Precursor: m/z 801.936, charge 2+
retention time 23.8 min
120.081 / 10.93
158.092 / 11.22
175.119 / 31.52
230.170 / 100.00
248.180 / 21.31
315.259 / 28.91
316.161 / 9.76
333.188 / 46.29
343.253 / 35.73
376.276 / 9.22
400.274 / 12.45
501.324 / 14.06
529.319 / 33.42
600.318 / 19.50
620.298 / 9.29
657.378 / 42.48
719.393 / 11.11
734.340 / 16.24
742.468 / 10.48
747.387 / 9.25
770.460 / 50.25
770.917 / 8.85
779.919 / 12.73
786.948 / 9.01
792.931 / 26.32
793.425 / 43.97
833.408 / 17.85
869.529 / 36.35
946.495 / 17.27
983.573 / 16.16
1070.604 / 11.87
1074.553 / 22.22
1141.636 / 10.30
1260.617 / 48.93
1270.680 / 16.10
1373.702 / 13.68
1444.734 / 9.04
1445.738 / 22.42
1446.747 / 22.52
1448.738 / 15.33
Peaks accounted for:
ion	m/z
y1-NH3	158.09
y1	175.12
whole tag	230.17
a1	315.26
y3-NH3	316.16
y3	333.19
b1	343.25
b2	400.27
a3	501.32
b3	529.32
y6	620.30
b4	657.38
y7	734.34
a5	742.47
b5	770.46
p-H2O++	792.93
p-NH3++	793.43
y8	833.41
b6	869.53
y9	946.50
b7	983.57
b8	1070.60
y10	1074.55
b9	1141.64
y12	1260.62
b10	1270.68
Putative peptide: [+229.1629]-LGEQLVNSAEGTR
ID confidence: 0.99
Modified residues: a TMT 6/10/11-plex tag on the N-terminus | Monoisotopic mass: 1601.8576 Da | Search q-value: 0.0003

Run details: Sample source (organism): Arabidopsis thaliana. The protease used was trypsin. The instrument was Q Exactive, and the fragmentation method was HCD.